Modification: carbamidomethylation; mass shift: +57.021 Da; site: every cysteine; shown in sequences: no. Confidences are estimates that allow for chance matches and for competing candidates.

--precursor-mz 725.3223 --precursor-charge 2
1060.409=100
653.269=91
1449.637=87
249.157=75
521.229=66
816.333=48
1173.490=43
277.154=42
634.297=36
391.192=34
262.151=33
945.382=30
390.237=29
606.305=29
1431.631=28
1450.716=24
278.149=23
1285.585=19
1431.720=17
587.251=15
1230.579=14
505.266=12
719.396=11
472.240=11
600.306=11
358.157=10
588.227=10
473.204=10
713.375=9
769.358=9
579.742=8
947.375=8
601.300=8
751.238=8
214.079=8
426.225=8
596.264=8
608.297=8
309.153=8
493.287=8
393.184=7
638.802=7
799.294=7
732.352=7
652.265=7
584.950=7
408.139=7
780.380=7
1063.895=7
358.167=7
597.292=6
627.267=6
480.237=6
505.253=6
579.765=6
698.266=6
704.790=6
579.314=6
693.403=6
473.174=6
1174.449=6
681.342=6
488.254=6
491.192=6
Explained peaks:
- y2, 262.15
- y3, 391.19
- y5, 653.27
- y6, 816.33
- y7, 945.38
- y8, 1060.41
- y9, 1173.49
- y9^2, 587.25
- b2, 277.15
- b3, 390.24
- b4, 505.27
- b5, 634.30
- a2, 249.16
- precursor, 1449.64
- int DEY, 408.14
Best hit: YLIDEYMMESR
Conf.: confident
Mods: none
Chemical formula: C63H96N14O21S2
Calculated mass: 1448.6316 Da
Precursor mass error: -1.1 ppm
Intensity explained: 56%
Measured neutral mass: 1448.630 Da

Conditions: The sample is from Saccharomyces cerevisiae. Conditions of this sample: strain: BY4741; material: isolated vacuoles; genotype: vps35 deletion; time: stationary phase. The peptides result from digestion with trypsin. Instrument: timsTOF Pro.